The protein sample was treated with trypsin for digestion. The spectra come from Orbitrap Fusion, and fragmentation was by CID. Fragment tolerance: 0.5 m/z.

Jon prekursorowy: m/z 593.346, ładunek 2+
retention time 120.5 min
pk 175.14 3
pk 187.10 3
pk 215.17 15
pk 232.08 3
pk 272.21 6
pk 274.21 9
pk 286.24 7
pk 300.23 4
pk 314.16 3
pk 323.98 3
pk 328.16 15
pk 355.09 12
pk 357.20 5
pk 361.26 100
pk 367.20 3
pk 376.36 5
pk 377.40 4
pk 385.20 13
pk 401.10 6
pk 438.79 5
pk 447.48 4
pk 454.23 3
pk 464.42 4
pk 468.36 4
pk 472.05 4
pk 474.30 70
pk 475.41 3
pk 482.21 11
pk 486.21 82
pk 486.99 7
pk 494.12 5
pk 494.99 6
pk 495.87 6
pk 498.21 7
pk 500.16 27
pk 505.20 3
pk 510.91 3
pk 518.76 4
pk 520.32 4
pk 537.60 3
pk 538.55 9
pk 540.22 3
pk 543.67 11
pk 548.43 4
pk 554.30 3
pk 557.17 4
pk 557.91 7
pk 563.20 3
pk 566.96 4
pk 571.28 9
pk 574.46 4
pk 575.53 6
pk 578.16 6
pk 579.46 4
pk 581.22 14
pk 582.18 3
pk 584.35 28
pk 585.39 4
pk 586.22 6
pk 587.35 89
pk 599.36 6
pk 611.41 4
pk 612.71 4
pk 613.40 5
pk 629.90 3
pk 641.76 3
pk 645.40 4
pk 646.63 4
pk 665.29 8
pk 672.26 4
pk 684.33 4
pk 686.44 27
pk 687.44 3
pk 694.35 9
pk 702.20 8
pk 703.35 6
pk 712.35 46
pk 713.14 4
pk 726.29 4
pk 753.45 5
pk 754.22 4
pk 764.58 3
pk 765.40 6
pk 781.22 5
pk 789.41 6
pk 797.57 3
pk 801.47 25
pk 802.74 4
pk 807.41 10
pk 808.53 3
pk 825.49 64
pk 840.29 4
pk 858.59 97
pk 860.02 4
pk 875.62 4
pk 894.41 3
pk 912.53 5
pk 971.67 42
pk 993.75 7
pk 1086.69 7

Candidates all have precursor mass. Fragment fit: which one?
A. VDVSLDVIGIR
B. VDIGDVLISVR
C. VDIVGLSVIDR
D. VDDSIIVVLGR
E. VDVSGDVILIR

VDIGDVLISVR, labeled B.

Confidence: near certain
Fragment ions: 361.26 is y3, 858.59 is y8, 587.35 is y5, 486.21 is y9++, 474.30 is y4, 825.49 is b8, 712.35 is b7, 971.67 is y9, 584.35 is precursor-H2O++, 686.44 is y6, 500.16 is b5, 801.47 is y7, 215.17 is b2, 328.16 is b3, 581.22 is b6-H2O, 385.20 is b4, 482.21 is b5-H2O, 543.67 is y10++, 807.41 is b8-H2O, 694.35 is b7-H2O, 571.28 is a6, 274.21 is y2, 1086.69 is y10, 599.36 is b6, 357.20 is a4, 912.53 is b9, 300.23 is a3, 475.41 is y4 M+1, 582.18 is b6-H2O M+1, 175.14 is y1, 367.20 is b4-H2O, 187.10 is a2, 894.41 is b9-H2O, 687.44 is y6 M+1, 808.53 is b8-H2O M+1